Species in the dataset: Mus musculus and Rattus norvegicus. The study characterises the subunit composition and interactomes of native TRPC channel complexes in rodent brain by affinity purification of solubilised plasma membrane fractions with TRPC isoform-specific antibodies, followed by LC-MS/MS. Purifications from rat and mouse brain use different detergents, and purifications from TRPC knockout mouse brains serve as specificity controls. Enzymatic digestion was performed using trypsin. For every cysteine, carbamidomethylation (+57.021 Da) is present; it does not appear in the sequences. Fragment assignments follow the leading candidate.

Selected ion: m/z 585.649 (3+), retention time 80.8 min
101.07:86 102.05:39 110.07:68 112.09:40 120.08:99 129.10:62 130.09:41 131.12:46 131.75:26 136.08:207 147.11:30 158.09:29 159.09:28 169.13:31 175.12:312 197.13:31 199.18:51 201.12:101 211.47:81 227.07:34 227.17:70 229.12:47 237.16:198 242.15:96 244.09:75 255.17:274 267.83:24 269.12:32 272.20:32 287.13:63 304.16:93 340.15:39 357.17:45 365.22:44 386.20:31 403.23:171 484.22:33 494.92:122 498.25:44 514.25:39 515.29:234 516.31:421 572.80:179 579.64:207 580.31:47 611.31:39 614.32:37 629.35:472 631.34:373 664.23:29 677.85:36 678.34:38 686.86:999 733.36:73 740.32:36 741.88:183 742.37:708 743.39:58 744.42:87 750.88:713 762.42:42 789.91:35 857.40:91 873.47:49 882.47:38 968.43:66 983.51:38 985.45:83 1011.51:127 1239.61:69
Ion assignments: 686.86 (y11 2+); 750.88 (y12 2+); 742.37 (y12-NH3 2+); 629.35 (y10 2+); 516.31 (y4); 631.34 (y5); 175.12 (y1); 255.17 (b2); 515.29 (y8 2+); 579.64 (p-H2O 3+); 237.16 (b2-H2O); 741.88 (y12-H2O 2+); 572.80 (y9 2+); 403.23 (y3); 1011.51 (b8); 201.12 (int(DI-CO)); 242.15 (int(LQ)); 304.16 (y2); 744.42 (y6); 101.07 (imm Q); 244.09 (int(QD)); 227.17 (a2); 1239.61 (b10); 287.13 (y2-NH3); 873.47 (y7); 229.12 (int(DI)); 357.17 (int(LQD)); 498.25 (b4); 365.22 (b3-H2O); 112.09 (imm R-NH3); 102.05 (imm E); 611.31 (b10-H2O 2+); 882.47 (b7); 983.51 (a8); 678.34 (y11-NH3 2+); 614.32 (y5-NH3); 677.85 (y11-H2O 2+); 386.20 (y3-NH3); 158.09 (y1-NH3)
Candidate: (fo)-ILQDIDRELDLVER
Est. probability: 85%
Molecular formula: C75H127N21O27 | Calculated monoisotopic mass: 1753.9210 Da | Explained intensity: 80% | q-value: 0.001 | Neutral mass: 1753.925 Da | Order not shown by the fragments: I1-L2